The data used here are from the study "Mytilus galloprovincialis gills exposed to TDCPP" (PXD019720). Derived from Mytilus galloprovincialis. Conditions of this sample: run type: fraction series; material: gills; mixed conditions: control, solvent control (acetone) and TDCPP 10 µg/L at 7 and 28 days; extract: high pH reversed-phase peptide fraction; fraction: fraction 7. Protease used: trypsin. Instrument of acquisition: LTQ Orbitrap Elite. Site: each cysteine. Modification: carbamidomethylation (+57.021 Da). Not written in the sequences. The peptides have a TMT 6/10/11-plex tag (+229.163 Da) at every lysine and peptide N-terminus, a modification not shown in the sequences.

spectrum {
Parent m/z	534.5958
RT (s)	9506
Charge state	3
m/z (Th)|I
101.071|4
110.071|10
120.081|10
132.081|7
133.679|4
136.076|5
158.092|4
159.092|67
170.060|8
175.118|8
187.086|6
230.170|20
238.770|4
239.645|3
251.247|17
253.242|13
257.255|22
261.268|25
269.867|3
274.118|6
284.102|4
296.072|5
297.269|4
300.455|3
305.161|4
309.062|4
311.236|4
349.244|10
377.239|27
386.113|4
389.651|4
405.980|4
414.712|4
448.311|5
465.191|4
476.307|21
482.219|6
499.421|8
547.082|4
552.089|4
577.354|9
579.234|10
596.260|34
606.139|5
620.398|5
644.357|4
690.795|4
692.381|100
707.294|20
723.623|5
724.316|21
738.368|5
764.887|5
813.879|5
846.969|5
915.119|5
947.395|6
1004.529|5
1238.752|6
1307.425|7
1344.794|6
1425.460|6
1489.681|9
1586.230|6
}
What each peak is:
y1	175.12
y3	482.22
y4	596.26
y5	724.32
b1	377.24
b2	476.31
b3	577.35
b4	692.38
y1-NH3	158.09
y2-NH3	305.16
y3-NH3	465.19
y4-NH3	579.23
y5-NH3	707.29
a1	349.24
a2	448.31
imm Q	101.07
imm F	120.08
imm W	159.09
tag ion	230.17
Peptide candidates: {"FVTDWQNCFR": 0.99}
Calculated mass: 1600.7659 Da
Error: -0.2 ppm
Matched intensity: 57%
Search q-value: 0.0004
Taxon: Mytilus galloprovincialis